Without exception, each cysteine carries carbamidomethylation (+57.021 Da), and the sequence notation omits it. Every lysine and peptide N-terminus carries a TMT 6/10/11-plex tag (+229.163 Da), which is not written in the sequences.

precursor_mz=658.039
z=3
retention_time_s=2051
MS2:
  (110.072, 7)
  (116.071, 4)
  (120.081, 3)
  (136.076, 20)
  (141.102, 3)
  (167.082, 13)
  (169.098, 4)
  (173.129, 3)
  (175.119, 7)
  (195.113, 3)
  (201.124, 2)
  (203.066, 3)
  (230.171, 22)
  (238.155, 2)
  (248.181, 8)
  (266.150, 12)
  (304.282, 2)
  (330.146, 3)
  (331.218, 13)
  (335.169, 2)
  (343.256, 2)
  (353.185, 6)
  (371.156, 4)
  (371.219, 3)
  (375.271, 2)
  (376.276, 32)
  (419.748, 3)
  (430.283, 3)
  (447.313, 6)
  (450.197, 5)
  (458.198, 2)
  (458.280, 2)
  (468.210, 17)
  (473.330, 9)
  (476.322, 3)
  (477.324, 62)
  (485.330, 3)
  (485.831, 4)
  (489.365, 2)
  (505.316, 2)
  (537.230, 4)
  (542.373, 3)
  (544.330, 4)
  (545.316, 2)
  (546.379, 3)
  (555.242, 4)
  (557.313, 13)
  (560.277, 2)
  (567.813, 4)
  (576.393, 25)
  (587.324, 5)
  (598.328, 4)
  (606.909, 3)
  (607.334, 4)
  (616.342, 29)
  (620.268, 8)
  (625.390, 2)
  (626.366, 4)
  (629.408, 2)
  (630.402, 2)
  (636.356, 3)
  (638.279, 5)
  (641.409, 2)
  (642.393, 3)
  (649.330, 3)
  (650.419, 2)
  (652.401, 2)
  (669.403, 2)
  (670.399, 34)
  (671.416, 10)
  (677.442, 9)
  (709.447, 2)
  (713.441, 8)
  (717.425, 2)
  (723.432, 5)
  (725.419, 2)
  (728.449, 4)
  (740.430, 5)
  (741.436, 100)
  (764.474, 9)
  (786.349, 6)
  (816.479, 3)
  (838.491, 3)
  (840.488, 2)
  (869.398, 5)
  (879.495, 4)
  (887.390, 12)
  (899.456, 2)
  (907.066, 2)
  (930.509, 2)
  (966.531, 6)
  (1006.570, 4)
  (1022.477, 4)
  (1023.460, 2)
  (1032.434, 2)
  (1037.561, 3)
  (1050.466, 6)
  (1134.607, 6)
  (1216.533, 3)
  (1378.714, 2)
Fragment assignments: 141.102: internal-AP-CO, 169.098: internal-AP, 173.129: internal-TV-CO, 195.113: internal-PP, 201.124: internal-TV, 203.066: internal-SD, 230.171: tag ion, 266.150: internal-APP, 331.218: b1, 353.185: internal-PPAS, 371.156: internal-PASD, 376.276: y1, 468.210: internal-PPASD, 477.324: y2, 555.242: internal-PPASDS, 557.313: b3, 567.813: y9^2, 576.393: y3, 607.334: y10-H2O^2, 616.342: y10^2, 670.399: b4, 677.442: y4, 713.441: a5, 723.432: b5-H2O, 741.436: b5, 764.474: y5, 838.491: b6, 879.495: y6, 966.531: y7, 1006.570: b8, 1037.561: y8, 1378.714: b12-H2O
Call: TPELAPPASDSTVTK (very high)
Calculated mass: 1971.0930 Da
Intensity explained: 62%
Bond coverage: 13 of 14
Organism: Rattus norvegicus
Neutral mass: 1971.095 Da
Order not fixed by the main ion series: P2-E3

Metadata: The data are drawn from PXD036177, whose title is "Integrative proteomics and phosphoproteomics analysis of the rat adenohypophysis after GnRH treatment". Origin (species): Rattus norvegicus. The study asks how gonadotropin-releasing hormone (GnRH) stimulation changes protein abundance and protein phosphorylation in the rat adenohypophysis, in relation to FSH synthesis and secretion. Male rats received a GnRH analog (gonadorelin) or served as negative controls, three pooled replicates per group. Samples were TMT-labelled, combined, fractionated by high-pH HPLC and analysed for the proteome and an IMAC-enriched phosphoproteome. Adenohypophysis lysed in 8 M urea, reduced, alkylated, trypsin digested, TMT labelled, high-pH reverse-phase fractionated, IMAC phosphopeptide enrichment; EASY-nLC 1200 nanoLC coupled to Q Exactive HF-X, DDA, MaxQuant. Recorded for this sample: material: adenohypophysis; multiplexed conditions: negative control and GnRH (gonadorelin) treated. Cleaved with trypsin. Peptides were fragmented with HCD.